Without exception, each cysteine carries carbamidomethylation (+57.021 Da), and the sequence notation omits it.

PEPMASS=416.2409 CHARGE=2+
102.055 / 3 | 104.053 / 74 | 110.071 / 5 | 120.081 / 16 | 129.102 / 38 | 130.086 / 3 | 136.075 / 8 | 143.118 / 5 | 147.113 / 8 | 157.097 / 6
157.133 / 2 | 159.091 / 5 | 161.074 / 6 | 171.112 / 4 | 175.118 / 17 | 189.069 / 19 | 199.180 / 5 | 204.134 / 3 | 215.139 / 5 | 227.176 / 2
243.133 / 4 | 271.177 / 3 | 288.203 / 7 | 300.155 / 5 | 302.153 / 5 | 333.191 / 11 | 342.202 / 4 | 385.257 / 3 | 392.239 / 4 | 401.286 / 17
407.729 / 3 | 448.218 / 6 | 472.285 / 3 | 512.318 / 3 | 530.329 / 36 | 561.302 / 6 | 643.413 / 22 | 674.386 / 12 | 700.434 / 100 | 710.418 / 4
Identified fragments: y6 (700.434), imm. M (104.053), y4 (530.329), y5 (643.413), b2 (189.069), y3 (401.286), y1 (175.118), y2 (288.203), a2 (161.074), int LE-CO (215.139), int GLE (300.155), int IL-CO (199.180), int GL-CO (143.118), b3 (302.153), int GL (171.112), int LE (243.133), y2-NH3 (271.177), y4-H2O (512.318), imm. E (102.055), p-NH3++ (407.729), int IL (227.176)
Possible sequences:
1) MGLEILR (prob. 0.99)
Mods: none; Molecular formula: C36H66N10O10S; Theoretical neutral mass: 830.4684 Da; Precursor error: -1.4 ppm; Intensity explained: 70%; Neutral mass: 830.467 Da

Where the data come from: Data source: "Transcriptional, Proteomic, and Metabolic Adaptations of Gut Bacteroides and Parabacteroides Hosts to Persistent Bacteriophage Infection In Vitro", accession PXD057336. The peptides come from proteins digested with trypsin. Measured on Orbitrap Exploris 480 (HCD).